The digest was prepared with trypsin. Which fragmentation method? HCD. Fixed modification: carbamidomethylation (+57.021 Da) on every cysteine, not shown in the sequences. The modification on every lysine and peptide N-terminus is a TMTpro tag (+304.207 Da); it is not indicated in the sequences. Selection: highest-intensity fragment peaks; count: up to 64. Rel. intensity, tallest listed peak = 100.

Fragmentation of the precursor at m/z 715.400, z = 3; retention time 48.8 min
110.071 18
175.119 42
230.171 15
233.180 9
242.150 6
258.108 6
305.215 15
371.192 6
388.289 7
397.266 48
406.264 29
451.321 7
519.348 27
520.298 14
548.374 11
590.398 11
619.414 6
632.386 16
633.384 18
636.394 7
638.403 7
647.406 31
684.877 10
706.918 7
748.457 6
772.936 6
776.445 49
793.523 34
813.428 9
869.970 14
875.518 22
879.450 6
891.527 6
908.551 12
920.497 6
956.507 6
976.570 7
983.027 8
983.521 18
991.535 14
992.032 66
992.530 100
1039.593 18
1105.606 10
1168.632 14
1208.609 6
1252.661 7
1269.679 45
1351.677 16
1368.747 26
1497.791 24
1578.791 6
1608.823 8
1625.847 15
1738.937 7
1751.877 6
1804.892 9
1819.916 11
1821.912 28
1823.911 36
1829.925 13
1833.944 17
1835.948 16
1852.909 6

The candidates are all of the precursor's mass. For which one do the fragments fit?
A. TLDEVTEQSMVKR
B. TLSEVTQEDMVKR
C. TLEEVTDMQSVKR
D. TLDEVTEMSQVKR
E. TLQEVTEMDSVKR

TLQEVTEMDSVKR, labeled E. The b and y ion matches total 7 for A, 7 for B, 10 for C, 7 for D and 23 for E.

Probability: 0.99
Interpreted peaks:
175.119: y1
242.150: int. LQ
258.108: int. QE
305.215: whole tag
371.192: int. LQE
397.266: y4^2
406.264: b1
519.348: b2
520.298: y6^2
590.398: y2-17
619.414: a3
647.406: b3
684.877: y9^2
748.457: a4
776.445: b4
793.523: y4
813.428: y11^2
869.970: y12^2
875.518: b5
891.527: y5-17
908.551: y5
976.570: b6
1039.593: y6
1105.606: b7
1168.632: y7
1252.661: y8-17
1269.679: y8
1351.677: b9
1368.747: y9
1497.791: y10
1608.823: y11-17
1625.847: y11
1738.937: y12